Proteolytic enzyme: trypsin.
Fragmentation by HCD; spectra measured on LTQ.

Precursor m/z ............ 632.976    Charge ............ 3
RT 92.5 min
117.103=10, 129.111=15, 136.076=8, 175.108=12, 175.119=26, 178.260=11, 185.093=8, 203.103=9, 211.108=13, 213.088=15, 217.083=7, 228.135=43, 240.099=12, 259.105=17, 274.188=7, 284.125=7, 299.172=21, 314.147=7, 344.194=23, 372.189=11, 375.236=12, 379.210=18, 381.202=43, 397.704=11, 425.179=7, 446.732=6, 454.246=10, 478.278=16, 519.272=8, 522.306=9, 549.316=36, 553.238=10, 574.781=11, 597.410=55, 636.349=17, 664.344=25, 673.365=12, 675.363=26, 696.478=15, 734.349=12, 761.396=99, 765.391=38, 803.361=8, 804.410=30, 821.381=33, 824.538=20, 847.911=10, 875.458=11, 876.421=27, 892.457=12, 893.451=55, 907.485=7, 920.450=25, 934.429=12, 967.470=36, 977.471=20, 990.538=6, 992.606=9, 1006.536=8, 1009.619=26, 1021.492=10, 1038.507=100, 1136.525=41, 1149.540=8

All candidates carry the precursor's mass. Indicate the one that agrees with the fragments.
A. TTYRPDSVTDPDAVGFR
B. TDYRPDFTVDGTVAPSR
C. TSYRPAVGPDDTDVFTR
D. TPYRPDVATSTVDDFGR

A fits best. Tally of matched b and y ions: 16 for A, 4 for B, 2 for C and 2 for D.

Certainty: 99%
Ions assigned: 175.12 y1 | 379.21 y3 | 478.28 y4 | 549.32 y5 | 664.34 y6 | 761.40 y7 | 381.20 y7²⁺ | 876.42 y8 | 977.47 y9 | 847.91 y15²⁺ | 203.10 b2 | 734.35 b6 | 821.38 b7 | 920.45 b8 | 1021.49 b9 | 1136.53 b10 | 185.09 b2-H2O | 175.11 a2 | 892.46 a8 | 228.14 AVG internal | 284.13 PDA internal | 136.08 imm. Y
Likely also present: SGGGLQENFTVR [z=2] - 259.11 b4 | 274.19 y2 | 372.19 b5 | 375.24 y3 | 522.31 y4 | 636.35 y5 | 765.39 y6 | 893.45 y7 | 1006.54 y8